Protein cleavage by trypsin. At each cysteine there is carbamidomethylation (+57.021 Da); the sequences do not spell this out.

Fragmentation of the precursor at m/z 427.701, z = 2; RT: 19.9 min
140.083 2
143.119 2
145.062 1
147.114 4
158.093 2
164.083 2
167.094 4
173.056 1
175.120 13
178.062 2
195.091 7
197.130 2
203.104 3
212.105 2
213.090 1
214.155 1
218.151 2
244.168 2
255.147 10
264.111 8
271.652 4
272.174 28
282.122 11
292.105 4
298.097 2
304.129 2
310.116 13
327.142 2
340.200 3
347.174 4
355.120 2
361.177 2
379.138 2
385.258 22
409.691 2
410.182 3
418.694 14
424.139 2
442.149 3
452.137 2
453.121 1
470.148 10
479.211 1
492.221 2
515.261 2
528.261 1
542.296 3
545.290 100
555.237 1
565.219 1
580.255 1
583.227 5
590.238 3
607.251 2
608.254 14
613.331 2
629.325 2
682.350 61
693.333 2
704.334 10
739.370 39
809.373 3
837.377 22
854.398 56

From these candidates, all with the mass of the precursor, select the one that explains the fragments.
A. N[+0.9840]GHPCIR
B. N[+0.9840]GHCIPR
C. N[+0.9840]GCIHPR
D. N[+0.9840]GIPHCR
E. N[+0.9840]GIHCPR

B
A count of matched b and y ions gives 6 for A, 10 for B, 6 for C, 4 for D and 7 for E.

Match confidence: near certain, 99%
Annotation: 145.062 (a2+), 158.093 (y1-NH3+), 167.094 (int. GH-CO), 173.056 (b2+), 175.120 (y1+), 195.091 (int. GH), 255.147 (y2-NH3+), 272.174 (y2+), 282.122 (a3+), 292.105 (b3-H2O+), 298.097 (int. HC), 310.116 (b3+), 355.120 (int. GHC), 385.258 (y3+), 418.694 (precursor-H2O++), 452.137 (b4-H2O+), 453.121 (b4-NH3+), 470.148 (b4+), 528.261 (y4-NH3+), 545.290 (y4+), 555.237 (a5+), 565.219 (b5-H2O+), 583.227 (b5+), 682.350 (y5+), 739.370 (y6+), 854.398 (precursor+)